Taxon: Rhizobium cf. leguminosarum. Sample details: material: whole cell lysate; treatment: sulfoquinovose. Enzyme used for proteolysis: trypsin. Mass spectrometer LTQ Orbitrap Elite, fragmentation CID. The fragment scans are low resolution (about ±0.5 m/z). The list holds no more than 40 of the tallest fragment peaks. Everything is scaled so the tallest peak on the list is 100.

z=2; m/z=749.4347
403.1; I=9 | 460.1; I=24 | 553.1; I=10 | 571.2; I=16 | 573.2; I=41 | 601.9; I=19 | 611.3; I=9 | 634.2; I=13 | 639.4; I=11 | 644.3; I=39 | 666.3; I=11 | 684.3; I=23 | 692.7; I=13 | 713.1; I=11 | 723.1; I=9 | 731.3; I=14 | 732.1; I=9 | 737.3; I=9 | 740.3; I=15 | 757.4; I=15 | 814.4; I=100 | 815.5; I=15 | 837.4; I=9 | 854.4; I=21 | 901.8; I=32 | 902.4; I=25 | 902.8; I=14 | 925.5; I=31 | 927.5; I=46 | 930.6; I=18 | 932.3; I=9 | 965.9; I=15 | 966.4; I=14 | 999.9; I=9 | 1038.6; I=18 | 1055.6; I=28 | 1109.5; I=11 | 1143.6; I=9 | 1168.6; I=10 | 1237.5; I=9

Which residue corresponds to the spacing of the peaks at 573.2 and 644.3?
With a residue mass of 71.0, alanine (A) matches the gap of 71.1.

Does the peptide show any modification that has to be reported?
None.

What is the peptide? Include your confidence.
ISELQLGLALAQGGK (very strong)

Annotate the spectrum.
460.1 y5, 573.2 y6, 644.3 y7, 757.4 y8, 814.4 y9, 927.5 y10, 1055.6 y11, 1168.6 y12, 571.2 b5, 684.3 b6, 854.4 b8, 925.5 b9, 1038.6 b10, 1109.5 b11, 1237.5 b12, 553.1 b5-H2O, 666.3 b6-H2O, 837.4 b8-NH3, 815.5 y9 13C

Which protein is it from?
Tetratricopeptide repeat protein (A4U53_27640, A0A179BKG0, Rhizobium leguminosarum), residues 359 to 373; it is shared, with other genes numbering 19.

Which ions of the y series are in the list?
y5, y6, y7, y8, y9, y10, y11 and y12.

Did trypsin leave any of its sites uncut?
Zero missed sites.